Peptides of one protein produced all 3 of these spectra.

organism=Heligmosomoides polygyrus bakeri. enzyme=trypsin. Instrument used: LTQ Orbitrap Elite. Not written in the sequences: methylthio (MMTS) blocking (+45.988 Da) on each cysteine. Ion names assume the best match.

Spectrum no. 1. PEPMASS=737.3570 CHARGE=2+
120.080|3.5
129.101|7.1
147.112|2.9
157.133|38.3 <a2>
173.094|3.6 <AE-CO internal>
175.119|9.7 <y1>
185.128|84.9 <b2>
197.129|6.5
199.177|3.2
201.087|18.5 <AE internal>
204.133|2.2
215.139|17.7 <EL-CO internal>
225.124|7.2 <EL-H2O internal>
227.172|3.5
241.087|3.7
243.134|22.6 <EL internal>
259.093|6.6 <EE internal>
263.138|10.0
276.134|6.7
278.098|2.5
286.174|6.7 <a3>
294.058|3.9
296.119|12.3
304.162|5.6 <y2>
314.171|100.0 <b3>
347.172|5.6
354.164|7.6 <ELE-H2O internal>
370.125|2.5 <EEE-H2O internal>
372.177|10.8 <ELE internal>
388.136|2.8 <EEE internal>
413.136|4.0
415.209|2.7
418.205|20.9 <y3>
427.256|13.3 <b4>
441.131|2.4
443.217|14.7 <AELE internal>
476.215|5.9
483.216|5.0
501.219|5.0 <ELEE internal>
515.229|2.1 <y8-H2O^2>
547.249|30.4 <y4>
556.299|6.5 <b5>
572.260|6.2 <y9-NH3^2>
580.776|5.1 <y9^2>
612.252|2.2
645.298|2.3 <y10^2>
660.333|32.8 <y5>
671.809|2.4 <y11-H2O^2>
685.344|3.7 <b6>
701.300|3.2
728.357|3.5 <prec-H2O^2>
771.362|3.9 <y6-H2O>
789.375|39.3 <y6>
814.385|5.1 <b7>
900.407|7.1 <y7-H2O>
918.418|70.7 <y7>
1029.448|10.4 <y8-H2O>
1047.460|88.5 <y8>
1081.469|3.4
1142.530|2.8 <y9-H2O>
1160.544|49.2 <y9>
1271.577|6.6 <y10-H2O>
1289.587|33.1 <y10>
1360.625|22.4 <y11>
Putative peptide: IAELEEELENER [confident, 99%]

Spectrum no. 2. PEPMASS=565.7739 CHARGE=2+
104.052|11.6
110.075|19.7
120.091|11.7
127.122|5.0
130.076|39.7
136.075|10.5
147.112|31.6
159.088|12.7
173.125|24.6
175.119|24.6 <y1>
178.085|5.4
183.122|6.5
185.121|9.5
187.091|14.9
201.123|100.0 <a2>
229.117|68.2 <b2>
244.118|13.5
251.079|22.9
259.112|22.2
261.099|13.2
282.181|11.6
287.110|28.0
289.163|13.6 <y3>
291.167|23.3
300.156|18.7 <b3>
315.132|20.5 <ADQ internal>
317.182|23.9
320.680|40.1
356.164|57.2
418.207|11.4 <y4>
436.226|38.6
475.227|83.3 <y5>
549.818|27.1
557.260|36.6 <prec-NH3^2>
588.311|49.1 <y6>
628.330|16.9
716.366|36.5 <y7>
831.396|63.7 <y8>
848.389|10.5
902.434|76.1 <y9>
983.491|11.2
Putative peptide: DLADQLGEGGR [confident, 99%]

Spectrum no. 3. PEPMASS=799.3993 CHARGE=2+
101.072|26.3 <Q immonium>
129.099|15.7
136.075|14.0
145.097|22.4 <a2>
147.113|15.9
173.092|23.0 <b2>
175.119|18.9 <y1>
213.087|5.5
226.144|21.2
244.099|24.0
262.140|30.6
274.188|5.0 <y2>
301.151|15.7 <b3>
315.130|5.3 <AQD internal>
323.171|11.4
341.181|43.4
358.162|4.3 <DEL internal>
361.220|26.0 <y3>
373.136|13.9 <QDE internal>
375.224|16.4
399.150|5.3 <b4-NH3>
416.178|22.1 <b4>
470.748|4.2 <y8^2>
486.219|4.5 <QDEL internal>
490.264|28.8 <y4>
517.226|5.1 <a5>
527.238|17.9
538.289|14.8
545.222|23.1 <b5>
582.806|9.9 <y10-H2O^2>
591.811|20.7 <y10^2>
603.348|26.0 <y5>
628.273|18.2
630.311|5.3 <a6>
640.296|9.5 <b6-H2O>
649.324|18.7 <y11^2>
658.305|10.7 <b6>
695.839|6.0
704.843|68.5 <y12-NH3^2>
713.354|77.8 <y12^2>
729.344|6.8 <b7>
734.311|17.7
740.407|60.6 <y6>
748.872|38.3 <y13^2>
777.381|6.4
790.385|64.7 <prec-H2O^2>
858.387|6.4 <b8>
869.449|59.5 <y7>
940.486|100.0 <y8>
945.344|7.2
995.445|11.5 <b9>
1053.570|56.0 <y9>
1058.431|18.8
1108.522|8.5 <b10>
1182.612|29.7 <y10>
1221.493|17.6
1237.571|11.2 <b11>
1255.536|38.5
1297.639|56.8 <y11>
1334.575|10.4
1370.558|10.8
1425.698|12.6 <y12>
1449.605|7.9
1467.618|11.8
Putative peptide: TAQDELAEHLESVR [probable, 90%]

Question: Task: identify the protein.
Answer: Myosin-3 (HPBE_LOCUS11362, A0A183FTG3).